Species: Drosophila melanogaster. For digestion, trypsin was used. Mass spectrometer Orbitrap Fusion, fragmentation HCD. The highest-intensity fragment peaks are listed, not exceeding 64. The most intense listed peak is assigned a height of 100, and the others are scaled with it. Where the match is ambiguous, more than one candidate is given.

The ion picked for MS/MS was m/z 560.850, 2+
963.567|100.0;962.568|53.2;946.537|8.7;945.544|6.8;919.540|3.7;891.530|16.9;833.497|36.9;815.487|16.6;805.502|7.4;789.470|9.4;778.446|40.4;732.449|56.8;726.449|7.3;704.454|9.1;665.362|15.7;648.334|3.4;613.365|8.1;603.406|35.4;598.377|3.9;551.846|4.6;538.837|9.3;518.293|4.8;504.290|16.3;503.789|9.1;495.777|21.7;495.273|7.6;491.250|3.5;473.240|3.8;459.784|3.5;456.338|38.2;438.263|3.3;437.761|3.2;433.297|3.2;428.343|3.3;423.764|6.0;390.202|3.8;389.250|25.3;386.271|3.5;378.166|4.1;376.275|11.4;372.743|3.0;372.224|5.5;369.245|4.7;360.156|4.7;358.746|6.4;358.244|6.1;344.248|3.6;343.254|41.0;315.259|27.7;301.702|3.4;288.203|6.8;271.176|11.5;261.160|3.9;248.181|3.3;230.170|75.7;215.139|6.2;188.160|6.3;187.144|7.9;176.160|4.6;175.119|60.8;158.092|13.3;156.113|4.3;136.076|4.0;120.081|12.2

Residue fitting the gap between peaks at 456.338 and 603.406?
A difference of 147.068 is observed; it matches phenylalanine (F), residue mass 147.068.

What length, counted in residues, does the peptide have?
The peptide has 7 residues.

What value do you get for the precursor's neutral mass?
Neutral mass: 1119.685 Da; formula: (m/z − 1.00728) × 2.

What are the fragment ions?
y(1)+ +R = 175.119, y(2)+ +L = 288.203, y(3)+ +T = 389.250, y(4)+ +E = 518.293, y(5)+ +F = 665.362, y(6)+ +I = 778.446, b(1)+ +[TMT6plex]-I = 343.254, b(2)+ +I = 456.338, b(3)+ +F = 603.406, b(4)+ +E = 732.449, b(5)+ +T = 833.497, y(1)-NH3+ = 158.092, y(2)-NH3+ = 271.176, y(3)-NH3+ = 372.224, y(5)-NH3+ = 648.334, b(5)-H2O+ = 815.487, a(1)+ = 315.259, a(2)+ = 428.343, a(4)+ = 704.454, a(5)+ = 805.502, parent-H2O++ = 551.846, int TL-CO = 187.144, int TL = 215.139, int IF = 261.160, int FET-H2O = 360.156, int FET = 378.166, int IFE = 390.202, int IFET = 491.250, imm. F = 120.081, intact tag = 230.170

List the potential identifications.
1. [TMT6plex]-IIFETLR, 0.99

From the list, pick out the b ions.
b1, b2, b3, b4 and b5.